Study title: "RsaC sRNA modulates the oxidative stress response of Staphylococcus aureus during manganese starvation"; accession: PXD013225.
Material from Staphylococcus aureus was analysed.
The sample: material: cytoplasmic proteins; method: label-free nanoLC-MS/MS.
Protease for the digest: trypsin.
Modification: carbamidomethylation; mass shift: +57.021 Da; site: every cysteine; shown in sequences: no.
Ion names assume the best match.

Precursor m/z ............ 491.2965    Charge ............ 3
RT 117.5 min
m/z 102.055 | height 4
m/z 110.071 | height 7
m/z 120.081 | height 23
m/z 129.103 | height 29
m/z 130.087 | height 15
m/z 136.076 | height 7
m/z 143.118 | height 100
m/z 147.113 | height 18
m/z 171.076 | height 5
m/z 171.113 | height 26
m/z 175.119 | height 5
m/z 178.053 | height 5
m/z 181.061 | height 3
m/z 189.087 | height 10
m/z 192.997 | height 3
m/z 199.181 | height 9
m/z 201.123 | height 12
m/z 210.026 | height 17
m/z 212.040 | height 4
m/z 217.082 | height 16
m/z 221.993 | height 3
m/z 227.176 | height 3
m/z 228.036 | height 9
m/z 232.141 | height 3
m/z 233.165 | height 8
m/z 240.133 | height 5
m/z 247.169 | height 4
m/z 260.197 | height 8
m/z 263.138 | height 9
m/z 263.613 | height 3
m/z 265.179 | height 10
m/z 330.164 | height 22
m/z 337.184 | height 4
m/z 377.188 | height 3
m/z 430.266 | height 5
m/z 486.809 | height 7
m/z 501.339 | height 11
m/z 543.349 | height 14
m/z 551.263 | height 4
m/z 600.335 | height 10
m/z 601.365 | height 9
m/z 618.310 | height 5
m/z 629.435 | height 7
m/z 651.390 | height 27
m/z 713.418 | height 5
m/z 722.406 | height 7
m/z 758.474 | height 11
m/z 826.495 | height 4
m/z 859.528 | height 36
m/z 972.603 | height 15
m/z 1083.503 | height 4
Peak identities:
* 147.11 = y1+ +K
* 260.20 = y2+ +L
* 501.34 = y5+ +GAL
* 629.44 = y6+ +K
* 758.47 = y7+ +E
* 859.53 = y8+ +T
* 430.27 = y8++
* 972.60 = y9+ +L
* 486.81 = y9++
* 543.35 = y10++ +L
* 651.39 = y12++ +TD
* 171.11 = b2+ +AV
* 129.10 = y1-H2O+
* 130.09 = y1-NH3+
* 143.12 = a2+
* 189.09 = TD-CO internal
* 199.18 = LL-CO internal
* 201.12 = VT internal
* 217.08 = TD internal
* 227.18 = LL internal
* 330.16 = TDL internal
* 102.06 = imm E
First choice: AVTDLLTEKGALLK (confident, 99%)
PTMs: none
Molecular formula: C66H118N16O21
Calculated mass: 1470.8657 Da
Share of listed intensity explained: 68%
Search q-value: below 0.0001